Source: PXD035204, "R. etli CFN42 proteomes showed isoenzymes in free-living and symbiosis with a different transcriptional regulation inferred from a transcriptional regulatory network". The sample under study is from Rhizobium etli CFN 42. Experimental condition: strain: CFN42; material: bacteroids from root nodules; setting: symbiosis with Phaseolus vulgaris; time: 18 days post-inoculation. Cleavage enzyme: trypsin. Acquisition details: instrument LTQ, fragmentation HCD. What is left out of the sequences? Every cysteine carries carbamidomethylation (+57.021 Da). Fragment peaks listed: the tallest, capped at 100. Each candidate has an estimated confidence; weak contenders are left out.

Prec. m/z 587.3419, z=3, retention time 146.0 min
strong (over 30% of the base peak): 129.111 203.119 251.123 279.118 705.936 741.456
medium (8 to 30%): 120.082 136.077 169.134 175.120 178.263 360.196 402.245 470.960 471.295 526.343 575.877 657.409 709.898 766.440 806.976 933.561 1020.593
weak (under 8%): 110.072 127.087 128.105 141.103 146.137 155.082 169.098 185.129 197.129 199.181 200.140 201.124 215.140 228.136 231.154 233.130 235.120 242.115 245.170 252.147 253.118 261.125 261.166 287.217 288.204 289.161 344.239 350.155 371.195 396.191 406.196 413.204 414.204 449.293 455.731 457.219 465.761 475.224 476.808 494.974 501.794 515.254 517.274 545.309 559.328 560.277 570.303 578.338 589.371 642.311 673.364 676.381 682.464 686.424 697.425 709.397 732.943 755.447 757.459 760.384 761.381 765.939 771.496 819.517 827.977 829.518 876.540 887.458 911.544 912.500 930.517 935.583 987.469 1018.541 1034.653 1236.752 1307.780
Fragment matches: y1 +R at 175.120, y2 +L at 288.204, y6 at 682.464, y8^2 +NR at 476.808, y9^2 +V at 526.343, y10^2 +V at 575.877, y11^2 +Y at 657.409, y12^2 +P at 705.936, y12^3 at 470.960, y13^2 +A at 741.456, y14^2 +M at 806.976, b2 +FM at 279.118, b3 +A at 350.155, y8-NH3 at 935.583, y9-NH3 at 1034.653, y12-NH3^2 at 697.425, y13-NH3^2 at 732.943, a2 at 251.123, internal AP-CO at 141.103, internal AP at 169.098, internal LA at 185.129, internal PY-CO at 233.130, internal PY at 261.125, internal PYV at 360.196, immonium F at 120.082, immonium Y at 136.077, y12^3+i at 471.295
Top hit: FMAPYVVNRPLALLR
Reliability: near certain, 99%
Other contenders: n/a
Theoretical neutral mass: 1758.9967 Da; Precursor error: +4.1 ppm; Matched intensity: 56%; Bond coverage: 10 of 14; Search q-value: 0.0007; Precursor neutral mass: 1759.004 Da; Stretches of unproven order: N8-R9, P10-L13